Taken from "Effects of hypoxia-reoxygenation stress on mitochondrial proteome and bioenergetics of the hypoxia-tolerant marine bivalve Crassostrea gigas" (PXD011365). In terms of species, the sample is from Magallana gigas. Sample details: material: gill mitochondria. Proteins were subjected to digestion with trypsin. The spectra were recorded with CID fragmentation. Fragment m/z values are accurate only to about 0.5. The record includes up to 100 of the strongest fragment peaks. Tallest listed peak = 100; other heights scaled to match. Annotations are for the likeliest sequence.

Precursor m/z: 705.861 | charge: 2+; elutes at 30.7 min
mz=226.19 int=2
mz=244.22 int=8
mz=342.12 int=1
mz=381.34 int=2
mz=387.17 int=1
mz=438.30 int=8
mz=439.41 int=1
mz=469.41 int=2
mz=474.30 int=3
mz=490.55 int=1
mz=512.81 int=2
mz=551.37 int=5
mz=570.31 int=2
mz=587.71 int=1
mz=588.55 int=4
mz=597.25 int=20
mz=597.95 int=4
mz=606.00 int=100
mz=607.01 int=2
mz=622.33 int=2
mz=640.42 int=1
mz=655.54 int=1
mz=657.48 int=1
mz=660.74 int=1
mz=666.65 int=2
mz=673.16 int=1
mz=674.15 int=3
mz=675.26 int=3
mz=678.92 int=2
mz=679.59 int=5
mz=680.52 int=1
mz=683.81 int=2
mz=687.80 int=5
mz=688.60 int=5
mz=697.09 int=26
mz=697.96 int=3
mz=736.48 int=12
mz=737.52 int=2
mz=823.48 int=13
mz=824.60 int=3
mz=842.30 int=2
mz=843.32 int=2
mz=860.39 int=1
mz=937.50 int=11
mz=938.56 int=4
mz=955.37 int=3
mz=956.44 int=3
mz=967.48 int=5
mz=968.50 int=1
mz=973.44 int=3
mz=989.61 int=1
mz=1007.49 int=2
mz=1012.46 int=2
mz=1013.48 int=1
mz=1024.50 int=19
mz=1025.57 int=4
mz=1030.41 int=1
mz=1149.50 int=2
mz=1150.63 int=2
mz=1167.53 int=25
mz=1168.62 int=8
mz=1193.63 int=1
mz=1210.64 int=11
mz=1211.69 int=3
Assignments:
244.22	y_2 +PK
438.30	y_4 +GH
551.37	y_5 +L
622.33	y_6 +A
736.48	y_8 +GG
823.48	y_9 +S
937.50	y_10 +N
469.41	y_10^2
1024.50	y_11 +S
1210.64	y_12 +W
606.00	y_12^2
474.30	b_4
860.39	b_9
973.44	b_10 +L
1167.53	b_12 +GH
570.31	b_5-H2O
955.37	b_10-H2O
956.44	b_10-NH3
697.09	precursor-H2O^2
439.41	y_4 M+1
737.52	y_8 M+1
824.60	y_9 M+1
938.56	y_10 M+1
1025.57	y_11 M+1
1168.62	b_12 M+1
1211.69	y_12 M+1
Rank 1: TVWSNSGGALGHPK
Certainty: 0.99
Also possible: nothing close
PTMs: none | Elemental formula: C62H95N19O19 | Explained intensity: 74% | Taxon: Magallana gigas | Residues whose order the peaks leave open: T1-V2, G11-H12, P13-K14